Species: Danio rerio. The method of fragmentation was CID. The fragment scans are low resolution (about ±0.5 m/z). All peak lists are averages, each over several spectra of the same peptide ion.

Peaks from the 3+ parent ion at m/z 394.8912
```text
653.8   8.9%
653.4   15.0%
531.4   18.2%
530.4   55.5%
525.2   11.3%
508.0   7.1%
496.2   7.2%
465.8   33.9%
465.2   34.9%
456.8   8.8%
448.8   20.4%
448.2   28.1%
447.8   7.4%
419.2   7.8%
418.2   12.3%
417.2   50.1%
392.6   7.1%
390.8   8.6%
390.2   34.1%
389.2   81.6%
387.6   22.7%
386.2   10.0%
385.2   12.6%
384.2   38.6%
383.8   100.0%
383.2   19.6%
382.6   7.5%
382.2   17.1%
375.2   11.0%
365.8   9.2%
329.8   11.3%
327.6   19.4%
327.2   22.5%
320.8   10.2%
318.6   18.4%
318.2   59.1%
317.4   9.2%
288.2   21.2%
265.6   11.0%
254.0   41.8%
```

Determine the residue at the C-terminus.
R = arginine.

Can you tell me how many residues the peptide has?
Length: 10 residues.

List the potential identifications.
RPSPSQLELR
ID confidence: confident

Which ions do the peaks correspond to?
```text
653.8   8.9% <n/a>
653.4   15.0% <b6>
531.4   18.2% <y4 isotope>
530.4   55.5% <y4>
525.2   11.3% <b5>
508.0   7.1% <n/a>
496.2   7.2% <n/a>
465.8   33.9% <n/a>
465.2   34.9% <y8++>
456.8   8.8% <n/a>
448.8   20.4% <n/a>
448.2   28.1% <b8++>
447.8   7.4% <n/a>
419.2   7.8% <n/a>
418.2   12.3% <y3 isotope>
417.2   50.1% <y3>
392.6   7.1% <n/a>
390.8   8.6% <n/a>
390.2   34.1% <n/a>
389.2   81.6% <parent-H2O+++>
387.6   22.7% <n/a>
386.2   10.0% <n/a>
385.2   12.6% <n/a>
384.2   38.6% <n/a>
383.8   100.0% <b7++>
383.2   19.6% <n/a>
382.6   7.5% <n/a>
382.2   17.1% <n/a>
375.2   11.0% <n/a>
365.8   9.2% <n/a>
329.8   11.3% <y5++>
327.6   19.4% <n/a>
327.2   22.5% <b6++>
320.8   10.2% <n/a>
318.6   18.4% <n/a>
318.2   59.1% <n/a>
317.4   9.2% <n/a>
288.2   21.2% <y2>
265.6   11.0% <n/a>
254.0   41.8% <b2>
```

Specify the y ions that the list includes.
y2, y3, y4, y5 and y8.

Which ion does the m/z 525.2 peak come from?
mz=525.2; ion=b5; description=the first 5 residues (RPSPS), charge 1+

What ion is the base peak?
Identity of m/z 383.8: b7++ - the first 7 residues (RPSPSQL), charge 2+.